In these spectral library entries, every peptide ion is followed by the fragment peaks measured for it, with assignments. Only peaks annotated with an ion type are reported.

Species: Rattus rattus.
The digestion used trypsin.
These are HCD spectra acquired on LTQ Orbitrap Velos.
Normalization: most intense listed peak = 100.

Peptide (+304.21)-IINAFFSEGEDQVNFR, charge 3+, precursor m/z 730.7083
<peaks>
102.055; 8 (immonium E)
158.093; 7 (y1-NH3)
175.119; 20 (y1)
187.071; 6 (EG internal)
189.087; 7 (SE-CO internal)
199.071; 5 (SE-H2O internal)
217.084; 10 (SE internal)
228.134; 11 (IN internal)
235.108; 5 (FS internal)
244.093; 7 (DQ internal)
274.103; 5 (SEG internal)
305.209; 12 (whole tag)
322.188; 15 (y2)
390.298; 10 (a1)
418.294; 78 (b1)
419.205; 10 (y3-NH3)
436.231; 27 (y3)
531.377; 38 (b2)
535.299; 18 (y4)
645.420; 75 (b3)
663.358; 39 (y5)
688.463; 12 (a4)
716.458; 100 (b4)
778.384; 27 (y6)
835.531; 14 (a5)
863.525; 50 (b5)
907.425; 11 (y7)
964.450; 49 (y8)
1010.594; 10 (b6)
1079.618; 4 (b7-H2O)
1093.493; 9 (y9)
1180.525; 16 (y10)
</peaks>
Confidence: 0.99

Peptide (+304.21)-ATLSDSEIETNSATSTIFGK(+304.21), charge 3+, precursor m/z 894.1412
<peaks>
102.055; 8 (immonium E)
202.082; 8 (NS internal)
216.098; 7 (TN internal)
243.134; 8 (EI internal)
305.210; 8 (whole tag)
376.247; 25 (b1)
451.315; 24 (y1)
477.294; 14 (b2)
508.337; 59 (y2)
590.379; 21 (b3)
655.405; 100 (y3)
677.412; 9 (b4)
768.483; 27 (y4)
792.438; 29 (b5)
861.455; 7 (b6-H2O)
869.536; 17 (y5)
879.468; 12 (b6)
956.570; 17 (y6)
990.501; 10 (b7-H2O)
1008.511; 83 (b7)
1057.616; 14 (y7)
1121.597; 32 (b8)
1250.638; 15 (b9)
</peaks>
Confidence: 0.99